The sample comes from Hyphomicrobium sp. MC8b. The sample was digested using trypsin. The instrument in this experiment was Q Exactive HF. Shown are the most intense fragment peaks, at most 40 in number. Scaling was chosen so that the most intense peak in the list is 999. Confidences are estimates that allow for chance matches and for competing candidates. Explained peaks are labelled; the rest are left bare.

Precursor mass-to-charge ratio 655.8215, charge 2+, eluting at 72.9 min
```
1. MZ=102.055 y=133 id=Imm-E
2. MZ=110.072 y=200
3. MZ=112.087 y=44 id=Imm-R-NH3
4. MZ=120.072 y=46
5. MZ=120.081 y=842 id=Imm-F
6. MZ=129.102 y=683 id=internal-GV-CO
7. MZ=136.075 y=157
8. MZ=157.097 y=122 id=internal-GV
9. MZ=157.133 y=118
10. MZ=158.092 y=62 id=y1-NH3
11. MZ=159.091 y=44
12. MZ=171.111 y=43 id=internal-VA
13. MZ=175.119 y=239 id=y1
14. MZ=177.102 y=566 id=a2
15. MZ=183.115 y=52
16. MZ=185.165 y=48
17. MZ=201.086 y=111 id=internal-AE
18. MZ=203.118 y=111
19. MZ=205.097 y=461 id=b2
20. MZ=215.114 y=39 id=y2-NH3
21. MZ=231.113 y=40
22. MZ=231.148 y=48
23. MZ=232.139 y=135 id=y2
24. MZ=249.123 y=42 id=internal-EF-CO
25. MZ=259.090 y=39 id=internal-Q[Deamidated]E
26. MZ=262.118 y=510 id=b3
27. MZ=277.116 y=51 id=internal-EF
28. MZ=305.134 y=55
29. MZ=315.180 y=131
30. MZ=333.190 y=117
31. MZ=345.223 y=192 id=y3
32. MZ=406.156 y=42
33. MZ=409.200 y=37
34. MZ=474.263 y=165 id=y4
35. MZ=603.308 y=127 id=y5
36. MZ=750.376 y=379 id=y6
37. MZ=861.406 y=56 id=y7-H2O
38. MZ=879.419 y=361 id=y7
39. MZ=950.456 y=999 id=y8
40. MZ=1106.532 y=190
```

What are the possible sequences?
GFGVAEFQ[Deamidated]EIGR (firm, 99%)

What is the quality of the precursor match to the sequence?
Theoretical m/z 655.8224; mass error -1.4 ppm.